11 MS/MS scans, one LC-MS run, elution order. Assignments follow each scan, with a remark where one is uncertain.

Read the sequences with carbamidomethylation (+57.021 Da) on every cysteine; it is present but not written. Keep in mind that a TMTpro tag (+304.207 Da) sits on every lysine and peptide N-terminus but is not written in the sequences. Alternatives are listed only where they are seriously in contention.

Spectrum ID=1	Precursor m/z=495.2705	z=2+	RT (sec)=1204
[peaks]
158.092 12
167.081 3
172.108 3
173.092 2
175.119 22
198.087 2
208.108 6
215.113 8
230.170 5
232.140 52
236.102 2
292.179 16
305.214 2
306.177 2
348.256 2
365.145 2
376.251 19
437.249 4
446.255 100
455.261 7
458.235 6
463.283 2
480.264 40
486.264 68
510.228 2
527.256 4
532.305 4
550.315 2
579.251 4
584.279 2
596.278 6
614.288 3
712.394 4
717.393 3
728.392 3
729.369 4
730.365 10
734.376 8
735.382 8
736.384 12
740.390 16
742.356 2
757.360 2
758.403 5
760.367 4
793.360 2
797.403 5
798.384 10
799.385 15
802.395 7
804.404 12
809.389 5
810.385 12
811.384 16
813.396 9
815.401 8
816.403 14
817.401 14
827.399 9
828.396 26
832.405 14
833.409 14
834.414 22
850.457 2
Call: ASS[Dehydrated]PEGR
P(correct): 0.85
Chemical formula: C35[13C]7H69N11[15N]2O14 | Theoretical neutral mass: 988.5262 Da | Bond coverage: 5 of 6
What each peak is: 158.092 = y1-NH3+, 175.119 = y1+, 215.113 = y2-NH3+, 232.140 = y2+, 305.214 = intact tag, 348.256 = a1+, 376.251 = b1+, 458.235 = y4+, 463.283 = b2+, 486.264 = p-H2O++, 510.228 = y5-NH3+, 527.256 = y5+, 532.305 = b3+, 596.278 = y6-H2O+, 614.288 = y6+, 740.390 = b5-H2O+, 758.403 = b5+, 797.403 = b6-H2O+

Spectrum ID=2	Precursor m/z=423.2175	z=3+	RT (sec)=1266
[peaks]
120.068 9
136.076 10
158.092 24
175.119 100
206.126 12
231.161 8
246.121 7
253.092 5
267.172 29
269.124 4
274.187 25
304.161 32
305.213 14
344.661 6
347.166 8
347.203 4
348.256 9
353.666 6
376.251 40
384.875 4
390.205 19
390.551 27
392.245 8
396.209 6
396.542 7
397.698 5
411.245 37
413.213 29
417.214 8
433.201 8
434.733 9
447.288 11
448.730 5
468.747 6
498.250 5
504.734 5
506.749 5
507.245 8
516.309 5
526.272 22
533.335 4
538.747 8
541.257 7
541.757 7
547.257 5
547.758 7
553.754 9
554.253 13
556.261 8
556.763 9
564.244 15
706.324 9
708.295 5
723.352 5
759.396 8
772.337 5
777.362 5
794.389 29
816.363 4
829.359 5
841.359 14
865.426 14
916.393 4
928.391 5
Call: SSS[Dehydrated]RMEER
P(correct): 0.70
Close rivals: SS[Dehydrated]SRMEER (0.15)
What each peak is (first sequence): 158.092 = y1-NH3+, 175.119 = y1+, 304.161 = y2+, 305.213 = intact tag, 392.245 = b1+, 417.214 = p-H2O+++, 433.201 = y3+, 538.747 = b7-NH3++, 564.244 = y4+, 772.337 = y6-NH3+

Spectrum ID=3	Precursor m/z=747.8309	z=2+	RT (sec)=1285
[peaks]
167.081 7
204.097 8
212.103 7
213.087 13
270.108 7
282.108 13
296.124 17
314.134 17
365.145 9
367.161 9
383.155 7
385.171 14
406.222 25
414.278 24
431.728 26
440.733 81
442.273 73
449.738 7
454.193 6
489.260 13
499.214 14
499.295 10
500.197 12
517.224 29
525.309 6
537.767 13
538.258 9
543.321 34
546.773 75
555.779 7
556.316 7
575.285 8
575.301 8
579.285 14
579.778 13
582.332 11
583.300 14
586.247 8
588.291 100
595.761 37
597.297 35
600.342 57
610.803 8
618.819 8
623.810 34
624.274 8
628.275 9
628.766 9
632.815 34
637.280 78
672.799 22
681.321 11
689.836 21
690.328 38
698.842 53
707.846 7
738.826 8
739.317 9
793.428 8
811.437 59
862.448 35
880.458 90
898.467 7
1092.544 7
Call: HTGPNS[Phospho]PDTAN
P(correct): 0.99
Chemical formula: C52[13C]7H93N16[15N]2O25P | Theoretical neutral mass: 1493.6472 Da | Bond coverage: 7 of 10
What each peak is: 204.097 = y2+, 212.103 = internal PN, 213.087 = internal PD, 296.124 = internal PDT-H2O, 314.134 = internal PDT, 385.171 = internal PDTA, 406.222 = b5++, 414.278 = a1+, 440.733 = b6-H3PO4++, 442.273 = b1+, 489.260 = b7-H3PO4++, 499.214 = y5-H2O+, 500.197 = y5-NH3+, 517.224 = y5+, 525.309 = b2-H2O+, 543.321 = b2+, 546.773 = b8-H3PO4++, 582.332 = b3-H2O+, 586.247 = y6-H3PO4+, 595.761 = b8++, 597.297 = b9-H3PO4++, 600.342 = b3+, 632.815 = b10-H3PO4++, 637.280 = b9-H2O++, 672.799 = b10-H2O++, 698.842 = p-H3PO4++, 738.826 = p-H2O++, 739.317 = p-NH3++, 793.428 = b5-H2O+, 811.437 = b5+, 880.458 = b6-H3PO4+, 1092.544 = b8-H3PO4+

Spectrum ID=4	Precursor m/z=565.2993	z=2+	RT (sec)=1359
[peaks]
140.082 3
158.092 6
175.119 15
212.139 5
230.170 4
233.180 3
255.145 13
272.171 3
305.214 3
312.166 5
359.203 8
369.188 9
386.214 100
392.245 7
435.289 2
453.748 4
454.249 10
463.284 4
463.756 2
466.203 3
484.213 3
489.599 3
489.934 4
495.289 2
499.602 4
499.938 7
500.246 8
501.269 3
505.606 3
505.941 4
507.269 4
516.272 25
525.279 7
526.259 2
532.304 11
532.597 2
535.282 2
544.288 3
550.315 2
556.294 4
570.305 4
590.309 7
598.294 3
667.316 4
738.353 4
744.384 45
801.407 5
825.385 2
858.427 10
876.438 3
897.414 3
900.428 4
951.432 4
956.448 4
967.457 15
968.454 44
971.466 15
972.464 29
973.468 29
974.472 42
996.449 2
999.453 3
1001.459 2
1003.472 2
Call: SAS[Dehydrated]PDGGPR
P(correct): 0.85
Chemical formula: C41[13C]7H77N13[15N]2O16 | Theoretical neutral mass: 1128.5848 Da | Bond coverage: 7 of 8
What each peak is: 158.092 = y1-NH3+, 175.119 = y1+, 255.145 = y2-NH3+, 272.171 = y2+, 305.214 = intact tag, 312.166 = y3-NH3+, 369.188 = y4-NH3+, 386.214 = y4+, 392.245 = b1+, 435.289 = a2+, 463.284 = b2+, 484.213 = y5-NH3+, 532.304 = b3+, 556.294 = p-H2O++, 598.294 = y6+, 667.316 = y7+, 738.353 = y8+, 744.384 = b5+, 801.407 = b6+, 858.427 = b7+

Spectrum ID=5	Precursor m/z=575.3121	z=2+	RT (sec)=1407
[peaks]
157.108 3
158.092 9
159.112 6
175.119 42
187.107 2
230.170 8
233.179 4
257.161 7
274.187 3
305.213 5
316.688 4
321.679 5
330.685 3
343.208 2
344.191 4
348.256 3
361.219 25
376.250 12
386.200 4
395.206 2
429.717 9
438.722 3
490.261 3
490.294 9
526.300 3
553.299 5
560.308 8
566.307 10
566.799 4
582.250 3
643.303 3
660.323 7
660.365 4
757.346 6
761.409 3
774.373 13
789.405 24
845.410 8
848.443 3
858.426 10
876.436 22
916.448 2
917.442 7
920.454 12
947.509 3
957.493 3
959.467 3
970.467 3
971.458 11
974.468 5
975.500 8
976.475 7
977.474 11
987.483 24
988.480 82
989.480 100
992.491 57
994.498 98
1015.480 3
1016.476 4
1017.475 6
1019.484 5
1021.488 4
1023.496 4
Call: ANS[Dehydrated]TESVR
P(correct): 0.50
Close rivals: ANST[Dehydrated]ESVR (0.35)
What each peak is (first sequence): 157.108 = y1-H2O+, 158.092 = y1-NH3+, 175.119 = y1+, 257.161 = y2-NH3+, 274.187 = y2+, 305.213 = intact tag, 343.208 = y3-H2O+, 344.191 = y3-NH3+, 348.256 = a1+, 361.219 = y3+, 376.250 = b1+, 490.261 = y4+, 490.294 = b2+, 566.307 = p-H2O++, 566.799 = p-NH3++, 643.303 = y6-NH3+, 660.323 = y6+, 660.365 = b4+, 757.346 = y7-NH3+, 761.409 = a5+, 774.373 = y7+, 789.405 = b5+, 848.443 = a6+, 858.426 = b6-H2O+, 876.436 = b6+, 947.509 = a7+, 957.493 = b7-H2O+, 975.500 = b7+

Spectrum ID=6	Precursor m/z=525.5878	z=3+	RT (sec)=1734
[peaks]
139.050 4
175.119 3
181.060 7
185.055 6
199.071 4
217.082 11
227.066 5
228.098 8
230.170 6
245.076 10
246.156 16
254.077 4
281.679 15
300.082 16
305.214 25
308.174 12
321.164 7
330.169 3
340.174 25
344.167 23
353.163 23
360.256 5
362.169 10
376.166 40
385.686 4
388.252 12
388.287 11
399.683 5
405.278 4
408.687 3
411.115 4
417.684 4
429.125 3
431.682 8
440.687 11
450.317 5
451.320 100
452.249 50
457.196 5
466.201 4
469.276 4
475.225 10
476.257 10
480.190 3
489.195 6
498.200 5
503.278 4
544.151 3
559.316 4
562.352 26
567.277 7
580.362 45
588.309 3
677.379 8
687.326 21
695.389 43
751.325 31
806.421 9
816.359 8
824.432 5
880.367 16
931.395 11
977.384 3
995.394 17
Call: M[Oxidation]DS[Dehydrated]DEDEK
P(correct): 0.85
Chemical formula: C52[13C]14H105N11[15N]4O26S | Theoretical neutral mass: 1573.7427 Da | Bond coverage: 6 of 7
What each peak is: 185.055 = internal DS[Dehydrated], 217.082 = internal DE-CO, 227.066 = internal DE-H2O, 245.076 = internal DE, 281.679 = y2-H2O++, 300.082 = internal DS[Dehydrated]D, 305.214 = intact tag, 429.125 = internal DS[Dehydrated]DE, 451.320 = y1+, 452.249 = b1+, 503.278 = b2-CH4SO+, 562.352 = y2-H2O+, 567.277 = b2+, 580.362 = y2+, 677.379 = y3-H2O+, 687.326 = b4-CH4SO+, 695.389 = y3+, 751.325 = b4+, 806.421 = y4-H2O+, 824.432 = y4+, 880.367 = b5+, 931.395 = b6-CH4SO+, 977.384 = b6-H2O+, 995.394 = b6+

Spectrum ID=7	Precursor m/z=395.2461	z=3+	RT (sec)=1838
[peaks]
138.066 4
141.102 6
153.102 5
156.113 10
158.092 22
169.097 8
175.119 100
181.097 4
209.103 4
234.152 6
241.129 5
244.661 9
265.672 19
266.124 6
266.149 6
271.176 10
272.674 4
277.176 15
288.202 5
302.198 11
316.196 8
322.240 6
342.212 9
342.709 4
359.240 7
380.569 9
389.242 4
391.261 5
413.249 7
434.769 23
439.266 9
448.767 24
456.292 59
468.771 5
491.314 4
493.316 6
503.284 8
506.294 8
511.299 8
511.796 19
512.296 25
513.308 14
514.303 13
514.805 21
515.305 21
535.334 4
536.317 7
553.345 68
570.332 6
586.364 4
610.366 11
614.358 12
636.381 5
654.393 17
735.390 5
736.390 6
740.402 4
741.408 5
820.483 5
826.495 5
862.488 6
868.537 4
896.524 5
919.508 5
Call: S[Dehydrated]RTPPAIR
P(correct): 0.90
Chemical formula: C46[13C]7H91N15[15N]2O13 | Theoretical neutral mass: 1182.7158 Da | Bond coverage: 6 of 7
What each peak is: 141.102 = internal PA-CO, 158.092 = y1-NH3+, 169.097 = internal PA, 175.119 = y1+, 265.672 = b2++, 266.149 = internal PPA, 271.176 = y2-NH3+, 277.176 = y5++, 288.202 = y2+, 316.196 = b3++, 342.212 = y3-NH3+, 359.240 = y3+, 389.242 = p-H2O+++, 413.249 = b5++, 439.266 = y4-NH3+, 448.767 = b6++, 456.292 = y4+, 513.308 = b2-NH3+, 536.317 = y5-NH3+, 553.345 = y5+, 614.358 = b3-NH3+, 636.381 = y6-H2O+, 654.393 = y6+, 896.524 = b6+

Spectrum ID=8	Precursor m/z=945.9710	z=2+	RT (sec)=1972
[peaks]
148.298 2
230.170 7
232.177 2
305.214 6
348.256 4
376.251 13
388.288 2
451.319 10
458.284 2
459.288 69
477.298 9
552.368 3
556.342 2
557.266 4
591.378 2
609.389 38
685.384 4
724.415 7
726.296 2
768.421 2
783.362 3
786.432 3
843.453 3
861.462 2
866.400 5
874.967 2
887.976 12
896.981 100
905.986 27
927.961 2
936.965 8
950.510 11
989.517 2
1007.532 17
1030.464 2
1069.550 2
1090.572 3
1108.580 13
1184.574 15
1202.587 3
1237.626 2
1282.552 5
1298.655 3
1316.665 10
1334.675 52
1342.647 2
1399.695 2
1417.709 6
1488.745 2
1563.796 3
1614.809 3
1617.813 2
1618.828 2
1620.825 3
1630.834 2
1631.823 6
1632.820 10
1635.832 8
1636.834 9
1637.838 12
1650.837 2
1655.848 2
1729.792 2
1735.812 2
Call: ATPETGPEN[Deamidated]GT[Phospho]K
P(correct): 0.60
What each peak is: 305.214 = intact tag, 348.256 = a1+, 376.251 = b1+, 451.319 = y1+, 459.288 = b2-H2O+, 477.298 = b2+, 556.342 = b3-H2O+, 591.378 = y3-H3PO4+, 685.384 = b4-H2O+, 786.432 = b5-H2O+, 843.453 = b6-H2O+, 861.462 = b6+, 896.981 = p-H3PO4++, 936.965 = p-H2O++, 989.517 = y7-H3PO4+, 1069.550 = b8-H2O+, 1090.572 = y8-H3PO4+, 1184.574 = b9-H2O+, 1202.587 = b9+, 1316.665 = y10-H3PO4+, 1342.647 = b11-H3PO4+, 1417.709 = y11-H3PO4+

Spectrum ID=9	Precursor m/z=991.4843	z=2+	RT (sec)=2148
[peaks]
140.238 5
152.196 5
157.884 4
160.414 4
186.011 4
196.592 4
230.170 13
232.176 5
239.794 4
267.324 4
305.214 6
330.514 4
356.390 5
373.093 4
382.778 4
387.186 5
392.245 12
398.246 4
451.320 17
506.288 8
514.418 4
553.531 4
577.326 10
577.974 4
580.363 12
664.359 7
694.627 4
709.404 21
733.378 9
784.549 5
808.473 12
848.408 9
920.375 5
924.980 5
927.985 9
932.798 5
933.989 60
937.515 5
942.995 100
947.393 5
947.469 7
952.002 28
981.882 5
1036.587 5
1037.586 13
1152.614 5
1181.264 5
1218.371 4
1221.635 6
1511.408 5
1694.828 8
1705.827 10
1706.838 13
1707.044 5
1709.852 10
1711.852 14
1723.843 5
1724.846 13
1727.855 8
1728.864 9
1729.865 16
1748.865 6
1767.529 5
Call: SNASS[Phospho]DVEVEEK
P(correct): 0.95
Chemical formula: C67[13C]14H135N16[15N]4O34P | Theoretical neutral mass: 1980.9538 Da | Bond coverage: 10 of 11
What each peak is: 305.214 = intact tag, 392.245 = b1+, 451.320 = y1+, 506.288 = b2+, 577.326 = b3+, 580.363 = y2+, 664.359 = b4+, 709.404 = y3+, 733.378 = b5-H3PO4+, 808.473 = y4+, 848.408 = b6-H3PO4+, 937.515 = y5+, 947.469 = b7-H3PO4+, 1036.587 = y6+

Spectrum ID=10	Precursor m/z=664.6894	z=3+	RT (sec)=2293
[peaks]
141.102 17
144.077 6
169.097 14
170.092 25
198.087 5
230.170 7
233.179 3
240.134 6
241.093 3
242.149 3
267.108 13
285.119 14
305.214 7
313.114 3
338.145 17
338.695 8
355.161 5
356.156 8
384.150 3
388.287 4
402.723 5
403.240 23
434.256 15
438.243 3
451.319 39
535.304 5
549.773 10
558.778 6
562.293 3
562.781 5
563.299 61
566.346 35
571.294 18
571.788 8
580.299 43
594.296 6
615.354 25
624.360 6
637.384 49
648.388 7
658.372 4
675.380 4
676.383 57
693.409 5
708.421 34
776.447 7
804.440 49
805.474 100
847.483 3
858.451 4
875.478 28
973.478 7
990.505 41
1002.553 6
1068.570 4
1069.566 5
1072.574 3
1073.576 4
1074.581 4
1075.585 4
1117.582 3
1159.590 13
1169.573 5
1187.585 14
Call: EELQAN[Ammonia-loss]GSAPAADK
P(correct): 0.75
What each peak is: 141.102 = internal AP-CO, 169.097 = internal AP, 240.134 = internal APA, 242.149 = internal LQ, 305.214 = intact tag, 313.114 = internal AN[Ammonia-loss]GS, 355.161 = internal PAAD, 403.240 = y5++, 434.256 = b1+, 451.319 = y1+, 535.304 = a2+, 563.299 = b2+, 566.346 = y2+, 637.384 = y3+, 648.388 = a3+, 658.372 = b3-H2O+, 676.383 = b3+, 708.421 = y4+, 776.447 = a4+, 804.440 = b4+, 805.474 = y5+, 847.483 = a5+, 858.451 = b5-NH3+, 875.478 = b5+, 1002.553 = y8-H2O+, 1117.582 = y9+, 1159.590 = a9+, 1169.573 = b9-H2O+, 1187.585 = b9+

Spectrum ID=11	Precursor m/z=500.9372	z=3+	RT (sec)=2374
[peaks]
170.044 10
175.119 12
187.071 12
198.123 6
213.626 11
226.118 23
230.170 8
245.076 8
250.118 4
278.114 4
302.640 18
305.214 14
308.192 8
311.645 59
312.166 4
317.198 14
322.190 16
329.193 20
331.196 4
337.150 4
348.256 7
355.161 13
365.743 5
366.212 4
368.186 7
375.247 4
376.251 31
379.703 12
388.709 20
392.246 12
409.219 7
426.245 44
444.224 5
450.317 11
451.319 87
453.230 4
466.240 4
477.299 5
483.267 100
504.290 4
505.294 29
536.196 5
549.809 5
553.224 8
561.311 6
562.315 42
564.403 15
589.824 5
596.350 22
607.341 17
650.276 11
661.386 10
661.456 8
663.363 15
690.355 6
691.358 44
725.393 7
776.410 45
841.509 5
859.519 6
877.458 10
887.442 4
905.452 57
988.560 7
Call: SVS[Dehydrated]TDELGPPGR
P(correct): 0.55
Close rivals: SVST[Dehydrated]DELGPPGR (0.30)
What each peak is (first sequence): 175.119 = y1+, 213.626 = y4++, 305.214 = intact tag, 312.166 = y3-NH3+, 329.193 = y3+, 392.246 = b1+, 409.219 = y4-NH3+, 426.245 = y4+, 466.240 = y5-NH3+, 483.267 = y5+, 596.350 = y6+, 661.386 = b4+, 725.393 = y7+, 776.410 = b5+, 877.458 = a6+, 887.442 = b6-H2O+, 905.452 = b6+

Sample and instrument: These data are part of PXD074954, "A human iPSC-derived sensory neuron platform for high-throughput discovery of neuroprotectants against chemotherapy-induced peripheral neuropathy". Taxon: Homo sapiens. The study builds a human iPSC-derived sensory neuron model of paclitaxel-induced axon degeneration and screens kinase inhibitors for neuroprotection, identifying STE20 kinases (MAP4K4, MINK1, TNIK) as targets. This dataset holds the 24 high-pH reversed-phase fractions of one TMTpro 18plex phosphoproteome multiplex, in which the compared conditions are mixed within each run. SDS lysis, reduction/alkylation, methanol/chloroform precipitation, Lys-C/trypsin digestion, Fe-NTA phosphopeptide enrichment, TMTpro 18plex labelling, high-pH reversed-phase fractionation into 24 fractions, LC-MS/MS on Orbitrap Ascend. Sample conditions: run type: fraction series; extract: Fe-NTA phosphopeptide enrichment; fraction: 7. Protease used: trypsin. Precursors were fragmented using HCD; instrument: Orbitrap Ascend.